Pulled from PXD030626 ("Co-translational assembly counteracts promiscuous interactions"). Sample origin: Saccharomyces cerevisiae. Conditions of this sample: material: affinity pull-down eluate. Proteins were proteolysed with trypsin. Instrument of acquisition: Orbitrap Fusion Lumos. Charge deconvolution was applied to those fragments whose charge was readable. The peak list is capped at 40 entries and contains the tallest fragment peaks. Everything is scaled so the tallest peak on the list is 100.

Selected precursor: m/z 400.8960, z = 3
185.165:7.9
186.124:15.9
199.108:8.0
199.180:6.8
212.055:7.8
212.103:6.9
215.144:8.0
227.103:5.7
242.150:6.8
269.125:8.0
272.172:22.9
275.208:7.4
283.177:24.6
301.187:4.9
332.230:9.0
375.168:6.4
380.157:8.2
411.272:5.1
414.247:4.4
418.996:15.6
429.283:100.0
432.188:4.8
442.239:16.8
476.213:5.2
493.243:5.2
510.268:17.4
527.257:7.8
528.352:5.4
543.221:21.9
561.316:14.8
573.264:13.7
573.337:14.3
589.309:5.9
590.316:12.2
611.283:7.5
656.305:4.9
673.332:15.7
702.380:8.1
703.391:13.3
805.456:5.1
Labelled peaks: [(275.208, "y2 +KK"), (332.230, "y3 +G"), (429.283, "y4 +P"), (215.144, "y4++"), (528.352, "y5 +V"), (805.456, "y7 +NY"), (242.150, "b2 +IQ"), (510.268, "b5 +GPN"), (673.332, "b6 +Y"), (411.272, "y4-H2O"), (493.243, "b5-NH3"), (656.305, "b6-NH3"), (269.125, "int. GPN"), (283.177, "int. PGK"), (375.168, "int. PNY"), (432.188, "int. GPNY")]
Possible sequences:
* IQGPNYVPGKK (prob. 99%)
Backbone bonds with an ion: 7 of 10
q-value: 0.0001
Species: Saccharomyces cerevisiae
Residues the ladder does not order: I1-Q2, G3-P4